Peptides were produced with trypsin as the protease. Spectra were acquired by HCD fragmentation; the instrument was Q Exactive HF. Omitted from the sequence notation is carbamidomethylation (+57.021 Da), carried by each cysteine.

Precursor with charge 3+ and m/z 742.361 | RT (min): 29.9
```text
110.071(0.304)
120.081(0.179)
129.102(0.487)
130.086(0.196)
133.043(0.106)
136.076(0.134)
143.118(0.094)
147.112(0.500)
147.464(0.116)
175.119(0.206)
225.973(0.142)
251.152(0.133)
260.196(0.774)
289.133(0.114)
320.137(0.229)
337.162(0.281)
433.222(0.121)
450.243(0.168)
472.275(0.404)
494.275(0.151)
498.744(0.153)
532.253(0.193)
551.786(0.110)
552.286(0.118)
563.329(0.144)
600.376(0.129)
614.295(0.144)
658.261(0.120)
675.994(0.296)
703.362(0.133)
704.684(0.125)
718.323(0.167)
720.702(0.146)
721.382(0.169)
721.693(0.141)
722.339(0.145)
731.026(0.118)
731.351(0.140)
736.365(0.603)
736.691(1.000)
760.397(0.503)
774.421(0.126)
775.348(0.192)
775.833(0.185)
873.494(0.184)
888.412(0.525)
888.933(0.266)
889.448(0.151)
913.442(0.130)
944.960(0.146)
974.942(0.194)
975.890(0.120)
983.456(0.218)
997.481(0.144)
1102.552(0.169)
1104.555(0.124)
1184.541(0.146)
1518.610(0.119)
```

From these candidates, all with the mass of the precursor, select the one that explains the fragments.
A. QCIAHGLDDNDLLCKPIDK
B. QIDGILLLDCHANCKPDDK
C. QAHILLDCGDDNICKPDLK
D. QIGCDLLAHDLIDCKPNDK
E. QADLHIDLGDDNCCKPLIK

QAHILLDCGDDNICKPDLK, listed as C. Number of matched b and y ions: 5 for A, 1 for B, 16 for C, 3 for D and 3 for E.

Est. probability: 0.99
Annotation:
m/z 736.691: precursor-NH3 3+
m/z 260.196: y2
m/z 736.365: precursor-H2O 3+
m/z 888.412: y15 2+
m/z 760.397: y6
m/z 147.112: y1
m/z 129.102: y1-H2O
m/z 472.275: y4
m/z 110.071: imm H
m/z 675.994: y17 3+
m/z 337.162: b3
m/z 320.137: b3-NH3
m/z 983.456: b17 2+
m/z 130.086: y1-NH3
m/z 974.942: b17-NH3 2+
m/z 775.348: y13 2+
m/z 873.494: y7
m/z 1102.552: y9
m/z 450.243: b4
m/z 494.275: y8 2+
m/z 944.960: y16 2+
m/z 563.329: b5
m/z 251.152: internal HI
m/z 600.376: y5
m/z 774.421: b7-NH3
m/z 433.222: b4-NH3
m/z 552.286: y9 2+ M+1
m/z 289.133: internal CK
m/z 551.786: y9 2+
m/z 133.043: imm C(cam)